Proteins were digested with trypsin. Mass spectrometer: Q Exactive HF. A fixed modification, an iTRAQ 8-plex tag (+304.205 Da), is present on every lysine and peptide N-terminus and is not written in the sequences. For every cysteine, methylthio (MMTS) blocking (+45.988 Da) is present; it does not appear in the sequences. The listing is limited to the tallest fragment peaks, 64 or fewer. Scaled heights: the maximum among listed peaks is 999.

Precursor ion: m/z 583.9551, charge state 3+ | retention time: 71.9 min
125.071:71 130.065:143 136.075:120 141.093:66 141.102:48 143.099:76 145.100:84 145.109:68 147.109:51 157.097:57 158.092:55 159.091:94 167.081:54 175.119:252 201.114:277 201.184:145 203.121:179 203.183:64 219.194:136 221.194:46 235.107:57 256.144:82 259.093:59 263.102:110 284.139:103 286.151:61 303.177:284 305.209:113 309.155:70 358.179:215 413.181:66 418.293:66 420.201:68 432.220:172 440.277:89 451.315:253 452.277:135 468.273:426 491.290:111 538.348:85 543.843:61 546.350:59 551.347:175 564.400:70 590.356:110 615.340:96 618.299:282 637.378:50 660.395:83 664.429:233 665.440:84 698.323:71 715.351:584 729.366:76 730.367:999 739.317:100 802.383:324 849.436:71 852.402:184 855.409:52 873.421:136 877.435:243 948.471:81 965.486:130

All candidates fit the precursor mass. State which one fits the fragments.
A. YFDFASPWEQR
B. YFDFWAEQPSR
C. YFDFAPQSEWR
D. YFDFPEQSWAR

Answer: A
Matched ions (b and y): 13 for A, 6 for B, 8 for C and 6 for D.

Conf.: very high
Labelled peaks: imm. Y at 136.075, y1-NH3 at 158.092, imm. W at 159.091, y1 at 175.119, internal-FD-CO at 235.107, internal-PW-CO at 256.144, internal-FD at 263.102, internal-PW at 284.139, y2-NH3 at 286.151, y2 at 303.177, intact tag at 305.209, y5(2+) at 358.179, internal-PWE at 413.181, y3 at 432.220, a1 at 440.277, b1 at 468.273, b2 at 615.340, y4 at 618.299, y5-NH3 at 698.323, y5 at 715.351, b3 at 730.367, y6 at 802.383, y7-H2O at 855.409, y7 at 873.421, b4 at 877.435, b5 at 948.471